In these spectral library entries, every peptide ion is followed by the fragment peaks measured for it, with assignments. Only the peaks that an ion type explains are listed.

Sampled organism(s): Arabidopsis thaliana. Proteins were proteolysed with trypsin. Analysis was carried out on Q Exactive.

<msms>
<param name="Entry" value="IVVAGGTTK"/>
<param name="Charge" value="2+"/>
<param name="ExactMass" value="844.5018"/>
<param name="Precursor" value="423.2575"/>
<mz>72.081 84.081 86.097 129.102 130.086 143.118 147.113 171.112 185.165 213.159 216.098 230.149 248.160 349.209 463.252 516.279 534.287 615.340 633.356 732.428</mz>
<relInt>0.26 0.04 1.00 0.08 0.02 0.02 0.06 0.02 0.48 0.17 0.02 0.02 0.07 0.03 0.12 0.01 0.15 0.03 0.20 0.02</relInt>
<label>"immonium V" "immonium K-NH3" "immonium L/I" "y1-H2O" "y1-NH3" "int VA-CO" "y1" "int VA" "a2" "b2" "int GGT" "y2-H2O" "y2" "y3" "y5" "y6-H2O" "y6" "y7-H2O" "y7" "y8"</label>
</msms>
Conf.: 99%